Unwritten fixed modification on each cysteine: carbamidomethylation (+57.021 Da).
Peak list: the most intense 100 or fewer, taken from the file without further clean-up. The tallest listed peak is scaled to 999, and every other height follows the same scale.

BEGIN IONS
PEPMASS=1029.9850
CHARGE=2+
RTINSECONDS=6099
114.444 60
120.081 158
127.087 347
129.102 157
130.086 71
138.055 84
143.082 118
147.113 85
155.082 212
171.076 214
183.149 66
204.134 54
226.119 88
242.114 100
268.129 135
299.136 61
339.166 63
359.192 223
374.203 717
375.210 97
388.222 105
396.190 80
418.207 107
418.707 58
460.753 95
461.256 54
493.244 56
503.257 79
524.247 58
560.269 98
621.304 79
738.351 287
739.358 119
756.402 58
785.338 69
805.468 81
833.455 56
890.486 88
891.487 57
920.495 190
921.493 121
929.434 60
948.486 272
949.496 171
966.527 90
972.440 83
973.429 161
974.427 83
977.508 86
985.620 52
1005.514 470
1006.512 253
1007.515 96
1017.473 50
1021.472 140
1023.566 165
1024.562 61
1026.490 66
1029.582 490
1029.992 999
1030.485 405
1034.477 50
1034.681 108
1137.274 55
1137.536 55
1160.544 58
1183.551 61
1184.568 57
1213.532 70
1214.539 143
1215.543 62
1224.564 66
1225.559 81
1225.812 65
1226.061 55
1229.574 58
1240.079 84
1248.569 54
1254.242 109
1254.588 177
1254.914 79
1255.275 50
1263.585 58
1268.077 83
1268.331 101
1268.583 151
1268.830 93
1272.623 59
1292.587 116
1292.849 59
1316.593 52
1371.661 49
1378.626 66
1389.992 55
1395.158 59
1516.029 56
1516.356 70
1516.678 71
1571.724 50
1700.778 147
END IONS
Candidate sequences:
#1 NRCLSIGIQVDDAEEPDK (90%)
Modifications: only the fixed ones | Calculated monoisotopic mass: 2057.9688 Da | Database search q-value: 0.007 | Protein: Disks large-associated protein 1 (DLGAP1, O14490) | Protein positions: 647-664 | Measured neutral mass: 2057.955 Da | Residues the ladder does not order: N1-D12, A13-E14, P16-D17
Peak annotations:
129.10 y1-H2O
130.09 y1-NH3
147.11 y1
359.19 y3
785.34 y7-H2O
1021.47 precursor-NH3²⁺
1029.99 precursor²⁺
1030.49 precursor²⁺+i
1371.66 b12
1571.72 b14
1700.78 b15

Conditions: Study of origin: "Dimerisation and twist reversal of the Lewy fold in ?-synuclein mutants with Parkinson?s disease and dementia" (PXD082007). The sample was sourced from Homo sapiens. Recorded for this sample: material: brain; extract: sarkosyl-insoluble fraction; method: label-free LC-MS/MS, Q Exactive Plus. The digesting enzyme was trypsin. The data were collected using HCD fragmentation.